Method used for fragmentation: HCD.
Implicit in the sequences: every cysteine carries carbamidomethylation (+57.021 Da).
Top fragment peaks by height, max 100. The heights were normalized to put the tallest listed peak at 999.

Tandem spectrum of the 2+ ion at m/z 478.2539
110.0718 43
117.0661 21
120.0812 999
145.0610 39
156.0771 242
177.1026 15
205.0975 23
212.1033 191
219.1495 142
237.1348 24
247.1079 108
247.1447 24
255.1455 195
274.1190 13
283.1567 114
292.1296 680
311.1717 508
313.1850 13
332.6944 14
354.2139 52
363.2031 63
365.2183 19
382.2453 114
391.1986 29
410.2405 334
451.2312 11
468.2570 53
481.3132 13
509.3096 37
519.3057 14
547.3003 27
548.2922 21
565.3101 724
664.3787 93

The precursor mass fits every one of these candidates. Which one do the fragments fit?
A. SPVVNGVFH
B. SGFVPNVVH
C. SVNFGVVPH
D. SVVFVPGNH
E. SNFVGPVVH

Option B: SGFVPNVVH. Matched b and y ions: 1 for A, 11 for B, 1 for C, 1 for D and 3 for E.

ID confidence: 99%
Labelled peaks:
156.08: y1
255.15: y2
354.21: y3
468.26: y4
565.31: y5
283.16: y5^2+
664.38: y6
332.69: y6^2+
145.06: b2
292.13: b3
391.20: b4
237.13: y2-18
451.23: y4-17
274.12: b3-18
117.07: a2
363.20: a4
177.10: GF-28 internal
205.10: GF internal
212.10: PN internal
219.15: FV-28 internal
247.14: FV internal
311.17: VPN internal
313.19: NVV internal
410.24: VPNV internal
110.07: immonium H
120.08: immonium F